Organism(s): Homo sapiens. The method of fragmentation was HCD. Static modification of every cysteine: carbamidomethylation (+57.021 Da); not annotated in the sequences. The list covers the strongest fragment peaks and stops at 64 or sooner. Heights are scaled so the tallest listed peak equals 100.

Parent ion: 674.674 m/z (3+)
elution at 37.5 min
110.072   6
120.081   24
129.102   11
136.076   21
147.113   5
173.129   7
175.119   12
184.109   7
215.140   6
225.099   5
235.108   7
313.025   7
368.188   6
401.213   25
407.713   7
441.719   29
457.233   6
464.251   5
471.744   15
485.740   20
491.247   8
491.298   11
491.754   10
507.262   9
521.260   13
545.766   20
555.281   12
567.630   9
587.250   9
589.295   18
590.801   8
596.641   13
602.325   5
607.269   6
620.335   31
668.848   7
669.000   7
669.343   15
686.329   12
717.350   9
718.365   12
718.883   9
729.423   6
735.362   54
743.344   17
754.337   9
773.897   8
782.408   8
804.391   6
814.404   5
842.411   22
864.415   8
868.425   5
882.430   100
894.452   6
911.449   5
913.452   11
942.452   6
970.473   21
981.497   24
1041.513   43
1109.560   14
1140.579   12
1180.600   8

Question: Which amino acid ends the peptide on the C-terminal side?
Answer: Lysine (K)

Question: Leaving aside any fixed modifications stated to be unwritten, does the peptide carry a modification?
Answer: Negative.

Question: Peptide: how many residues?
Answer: Residues: 19.

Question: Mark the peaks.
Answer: 147.113 (y1), 491.298 (y4), 620.335 (y5), 735.362 (y6), 368.188 (y6 2+), 882.430 (y7), 441.719 (y7 2+), 981.497 (y8), 491.247 (y8 2+), 1109.560 (y10), 555.281 (y10 2+), 1180.600 (y11), 590.801 (y11 2+), 668.848 (y13 2+), 782.408 (y15 2+), 567.630 (y16 3+), 894.452 (y17 2+), 596.641 (y17 3+), 235.108 (b2), 587.250 (b5), 686.329 (b6), 743.344 (b7), 842.411 (b8), 913.452 (b9), 457.233 (b9 2+), 970.473 (b10), 485.740 (b10 2+), 1041.513 (b11), 521.260 (b11 2+), 1140.579 (b12), 129.102 (y1-H2O), 602.325 (y5-H2O), 717.350 (y6-H2O), 864.415 (y7-H2O), 773.897 (y15-NH3 2+), 669.000 (parent-NH3 3+), 225.099 (int. SH), 110.072 (immonium H), 120.081 (immonium F), 136.076 (immonium Y), 491.754 (y8 2+ M+1)

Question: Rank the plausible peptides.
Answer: YASHQVGVAGAVFDESTRK
Posterior probability: 99%